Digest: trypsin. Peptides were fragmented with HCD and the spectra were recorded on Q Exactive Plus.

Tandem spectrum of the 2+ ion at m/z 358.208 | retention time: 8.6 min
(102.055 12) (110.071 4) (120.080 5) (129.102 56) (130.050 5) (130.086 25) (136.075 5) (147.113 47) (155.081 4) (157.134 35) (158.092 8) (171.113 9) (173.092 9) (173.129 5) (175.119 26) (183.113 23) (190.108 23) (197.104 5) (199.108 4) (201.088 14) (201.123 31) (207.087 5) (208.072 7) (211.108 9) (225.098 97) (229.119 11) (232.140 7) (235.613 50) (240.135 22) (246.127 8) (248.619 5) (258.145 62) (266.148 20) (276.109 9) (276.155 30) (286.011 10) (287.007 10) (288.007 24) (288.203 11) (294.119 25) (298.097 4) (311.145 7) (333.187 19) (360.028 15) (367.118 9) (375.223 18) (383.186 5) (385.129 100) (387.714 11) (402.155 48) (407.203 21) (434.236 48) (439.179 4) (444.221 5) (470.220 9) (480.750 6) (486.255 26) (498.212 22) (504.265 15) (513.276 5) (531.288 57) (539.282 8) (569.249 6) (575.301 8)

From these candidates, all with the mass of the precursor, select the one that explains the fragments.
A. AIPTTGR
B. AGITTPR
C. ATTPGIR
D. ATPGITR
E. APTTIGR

Final answer: A, AIPTTGR.

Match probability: 95%
Fragment ions: y1 175.119 | y2 232.140 | y3 333.187 | y4 434.236 | y5 531.288 | y5^2 266.148 | y1-NH3 158.092 | y5-H2O 513.276 | a2 157.134